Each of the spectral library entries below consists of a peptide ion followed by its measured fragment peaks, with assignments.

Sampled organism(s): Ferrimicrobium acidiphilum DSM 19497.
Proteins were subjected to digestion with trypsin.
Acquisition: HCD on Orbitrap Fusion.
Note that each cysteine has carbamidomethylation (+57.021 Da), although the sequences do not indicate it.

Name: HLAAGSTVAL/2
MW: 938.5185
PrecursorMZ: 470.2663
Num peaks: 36
97.436 9
99.824 7
110.071 21 imm(H)
129.102 13
132.102 37 y1
136.629 10
180.103 26
185.165 84
195.969 12
196.454 14
203.140 59 y2
213.159 22
226.119 16
246.387 13
251.150 22 b2
301.656 17
310.659 18 b7-H2O^2
325.190 16
337.702 16
360.192 19 b8-H2O^2
450.241 23 b5
476.460 13
516.336 14
537.281 17 b6
584.379 52
602.309 31
620.319 100 b7-H2O
621.312 23
638.327 65 b7
655.424 25
680.334 29
719.382 30 b8-H2O
726.453 78
737.397 44 b8
746.163 16
808.436 19 b9
Probability: 99%

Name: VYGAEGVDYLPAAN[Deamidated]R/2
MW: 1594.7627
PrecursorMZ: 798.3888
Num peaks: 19
136.075 35 imm(Y)
138.636 18
143.638 16
173.408 57
175.119 23 y1
196.936 21
205.154 22
235.145 32 a2
249.846 24
316.252 22
328.263 24
409.283 22
529.277 57 y5
805.422 53 y7
920.454 97 y8
1076.538 100 y10
1205.591 34 y11
1206.577 32
1333.641 65 y13
Probability: 95%

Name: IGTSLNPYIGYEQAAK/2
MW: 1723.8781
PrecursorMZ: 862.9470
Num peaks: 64
147.113 2 y1
170.223 1
171.113 1 b2
173.406 4
183.112 3
201.123 2 y2-NH3
218.149 2 y2
228.098 2
261.123 2 internal PY
272.161 2 b3
296.196 1
313.187 2
315.166 3 internal SLN
323.171 3
331.197 2 a4
341.182 9 b4-H2O
353.220 2
359.192 4 b4
374.208 2 internal PYI
375.168 2 internal NPY
409.244 2
411.186 2
416.214 2 internal TSLN
417.246 5 y4
420.187 2
426.271 2
427.246 1
428.213 1
438.199 3
444.280 3
454.266 5 b5-H2O
473.233 2
523.284 4
533.275 3
541.295 2
545.276 1
546.289 4 y5
549.232 2
551.286 7
568.307 5 b6-H2O
569.297 7 b6-NH3
586.320 5 b6
610.275 2
612.334 2
693.327 2
709.349 4 y6
723.337 2 internal PYIGYE
749.389 2
766.372 29 y7
851.395 2
853.933 3 prec-H2O^2
879.455 9 y8
922.433 5
959.514 2 b9
965.458 2
993.469 4
1042.520 8 y9
1122.561 2
1139.573 100 y10
1236.588 3 y11-NH3
1253.615 32 y11
1366.702 5 y12
1453.718 3 y13
1454.748 2
Probability: 99%

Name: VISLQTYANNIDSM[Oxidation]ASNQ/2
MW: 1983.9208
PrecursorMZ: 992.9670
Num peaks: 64
173.128 19 internal IS-CO
185.165 53 a2
201.123 30 internal IS
202.083 18 internal SN
213.160 46 b2
226.083 20
227.066 17
235.074 17 internal SM[Oxidation]
244.093 50 y2-NH3
261.120 100 y2
282.181 53 b3-H2O
300.192 50 b3
306.112 23 internal SM[Oxidation]A
314.098 19
329.184 33 internal SLQ
331.126 30 y3-NH3
348.152 49 y3
350.103 27 internal DSM[Oxidation]
395.266 38 b4-H2O
402.163 19 y4-NH3
412.220 26
419.190 40 y4
421.141 43 internal DSM[Oxidation]A
428.250 16
430.232 15 internal SLQT
442.268 18 internal ISLQ
490.163 22
508.174 33
541.335 36 b5
566.222 18 y5
575.282 27
576.279 17
593.294 16
604.207 19
624.372 24 b6-H2O
636.238 15 y6-NH3
642.383 43 b6
653.259 33 y6
674.355 24
677.327 21
733.252 21
750.275 25 y7-H2O
751.264 35 y7-NH3
762.314 26
768.289 26 y7
787.431 32 b7-H2O
805.443 24 b7
833.338 16
849.343 16
858.471 20 b8-H2O
876.482 21 b8
881.370 17 y8
990.524 23 b9
995.408 16 y9
996.418 16 y9 M+1
1005.504 19
1087.553 35 b10-NH3
1104.565 46 b10
1109.457 18 y10
1163.461 17 y11-NH3
1180.492 22 y11
1200.633 25 b11-NH3
1217.653 65 b11
1332.697 16 b12
Probability: 99%